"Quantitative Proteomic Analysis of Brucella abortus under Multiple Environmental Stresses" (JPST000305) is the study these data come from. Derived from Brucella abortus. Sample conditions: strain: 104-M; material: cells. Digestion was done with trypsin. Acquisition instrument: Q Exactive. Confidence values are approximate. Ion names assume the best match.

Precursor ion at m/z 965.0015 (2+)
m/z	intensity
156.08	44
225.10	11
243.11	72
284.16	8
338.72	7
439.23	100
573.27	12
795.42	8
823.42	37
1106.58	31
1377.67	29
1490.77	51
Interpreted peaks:
y1 +H 156.08
y2 +S 243.11
y4 +PV 439.23
y11 1106.58
b6 573.27
b8 +IH 823.42
b14 1377.67
b15 +I 1490.77
y2-H2O 225.10
a8 795.42
int(PVS) 284.16
Possible identities:
1. GLMAAEIHPDIGTAIPVSH	strong, 90%
Theoretical neutral mass: 1927.9826 Da | Intensity explained: 98% | Source protein: Cold-shock family protein (BruAb1_1268, Q57CM8) | Protein's organism: Brucella abortus | Stretches of unproven order: G1-E6, I7-H8, P9-A14, P16-V17